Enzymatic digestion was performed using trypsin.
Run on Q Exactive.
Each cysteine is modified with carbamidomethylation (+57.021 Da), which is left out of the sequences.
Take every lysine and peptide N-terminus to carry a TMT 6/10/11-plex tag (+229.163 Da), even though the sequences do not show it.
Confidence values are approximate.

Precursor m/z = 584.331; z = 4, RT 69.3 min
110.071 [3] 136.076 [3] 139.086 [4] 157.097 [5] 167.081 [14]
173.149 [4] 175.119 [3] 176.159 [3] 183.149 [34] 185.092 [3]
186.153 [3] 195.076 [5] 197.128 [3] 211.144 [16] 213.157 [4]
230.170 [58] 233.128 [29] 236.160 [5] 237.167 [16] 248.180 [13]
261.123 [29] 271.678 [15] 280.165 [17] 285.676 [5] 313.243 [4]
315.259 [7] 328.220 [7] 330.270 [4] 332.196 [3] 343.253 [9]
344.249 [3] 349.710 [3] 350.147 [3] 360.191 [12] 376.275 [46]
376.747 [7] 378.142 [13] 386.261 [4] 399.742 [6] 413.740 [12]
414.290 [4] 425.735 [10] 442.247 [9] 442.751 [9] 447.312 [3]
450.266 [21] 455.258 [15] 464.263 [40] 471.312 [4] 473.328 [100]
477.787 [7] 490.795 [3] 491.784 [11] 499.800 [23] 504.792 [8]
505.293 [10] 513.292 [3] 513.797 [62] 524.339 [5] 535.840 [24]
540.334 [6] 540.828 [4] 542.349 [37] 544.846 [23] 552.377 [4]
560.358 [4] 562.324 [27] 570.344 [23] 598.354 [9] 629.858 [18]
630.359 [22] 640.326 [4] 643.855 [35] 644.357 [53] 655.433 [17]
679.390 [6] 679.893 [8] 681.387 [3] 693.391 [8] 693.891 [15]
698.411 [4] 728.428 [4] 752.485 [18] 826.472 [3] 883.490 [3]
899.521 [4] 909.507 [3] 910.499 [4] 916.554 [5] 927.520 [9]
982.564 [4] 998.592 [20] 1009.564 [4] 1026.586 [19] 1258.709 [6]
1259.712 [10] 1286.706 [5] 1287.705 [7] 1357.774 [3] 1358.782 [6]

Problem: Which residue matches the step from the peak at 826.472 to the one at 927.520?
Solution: Observed difference: 101.048. Matching residue: threonine (T). Residue mass: 101.048.

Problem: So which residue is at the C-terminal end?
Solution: The residue is lysine (K).

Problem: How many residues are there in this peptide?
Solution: The peptide is 16 residues long.

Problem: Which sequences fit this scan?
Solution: RSPQQTVPYVVPLS[Phospho]PK
Chance of being right: 99%

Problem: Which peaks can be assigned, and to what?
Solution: 136.076: Y immonium; 157.097: internal SP-CO; 167.081: internal SP-H2O; 183.149: internal PL-CO; 185.092: internal SP; 197.128: internal VP; 211.144: internal PL; 230.170: tag ion; 233.128: internal PY-CO; 237.167: y2 2+; 261.123: internal PY; 271.678: y3-H3PO4 2+; 328.220: y4-H3PO4 2+; 349.710: b4 2+; 360.191: internal VPY; 376.275: y1; 376.747: y5-H3PO4 2+; 378.142: internal PLS[Phospho]; 413.740: b5 2+; 425.735: y5 2+; 455.258: b6-H2O 2+; 464.263: b6 2+; 473.328: y2; 504.792: b7-H2O 2+; 513.797: b7 2+; 542.349: y3-H3PO4; 562.324: b8 2+; 640.326: y3; 643.855: b9 2+; 644.357: b9 2+ M+1; 655.433: y4-H3PO4; 681.387: b4-NH3; 693.391: b10 2+; 698.411: b4; 752.485: y5-H3PO4; 826.472: b5; 899.521: a6; 909.507: b6-H2O; 910.499: b6-NH3; 927.520: b6; 998.592: a7; 1009.564: b7-NH3; 1026.586: b7; 1258.709: a9; 1259.712: a9 M+1; 1286.706: b9; 1287.705: b9 M+1

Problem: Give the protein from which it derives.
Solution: Sex comb on midleg-like protein 2 (SCML2, Q9UQR0), residues 498 to 513.

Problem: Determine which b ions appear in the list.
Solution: b4, b5, b6, b7, b8, b9 and b10.

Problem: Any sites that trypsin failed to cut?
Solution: Yes; the enzyme missed 1, after R1.